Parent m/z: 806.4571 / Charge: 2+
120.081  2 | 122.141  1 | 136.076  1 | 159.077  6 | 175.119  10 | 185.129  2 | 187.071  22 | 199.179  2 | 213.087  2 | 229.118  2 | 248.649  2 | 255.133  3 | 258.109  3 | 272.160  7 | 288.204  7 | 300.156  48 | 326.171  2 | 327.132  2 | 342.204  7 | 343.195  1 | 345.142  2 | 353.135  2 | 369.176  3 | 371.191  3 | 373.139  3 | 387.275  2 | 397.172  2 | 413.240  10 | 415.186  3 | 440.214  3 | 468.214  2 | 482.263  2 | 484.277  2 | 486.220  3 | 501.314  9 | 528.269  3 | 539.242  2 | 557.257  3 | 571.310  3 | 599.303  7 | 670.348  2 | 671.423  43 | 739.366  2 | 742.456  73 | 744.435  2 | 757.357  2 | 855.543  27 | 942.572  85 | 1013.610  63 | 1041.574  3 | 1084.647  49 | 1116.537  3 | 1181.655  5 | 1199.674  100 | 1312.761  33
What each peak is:
1199.674: y12
942.572: y9
742.456: y7
1013.610: y10
1084.647: y11
300.156: b3
671.423: y6
1312.761: y13
855.543: y8
187.071: b2
175.119: y1
413.240: b4
501.314: y4
272.160: a3
288.204: y2
342.204: int. LLD
599.303: b6
159.077: a2
1181.655: y12-18
571.310: a6
258.109: int. DAA
528.269: b5
371.191: int. LDAA
739.366: b8-18
229.118: int. LD
670.348: b7
387.275: y3
345.142: int. DAAS
185.129: int. AL
343.195: int. AASI
Shortlist:
* N[+0.9840]ALLDAASIAGLNVLR: 0.98
Mods: deamidation on N1
Intensity explained: 92%
Bonds covered: 13 of 15
Protein match: 97 kDa heat shock protein isoform X1 (LOC113508321, A0A7E5X348)
Protein positions: 157-172
Taxon: Trichoplusia ni
Observed mass: 1610.900 Da
Order not fixed by the main ion series: N1-A2, G11-L12

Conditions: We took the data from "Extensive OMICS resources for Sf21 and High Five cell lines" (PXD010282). The study's record names Spodoptera frugiperda and Trichoplusia ni. Recorded for this sample: strain: High Five; material: cells; extract: tryptic peptides, high pH reversed-phase prefractionated; method: MaxQuant Andromeda peak list, HCD FTMS. Proteolysis: trypsin. The software merged each recognised isotope cluster into one peak at charge 1.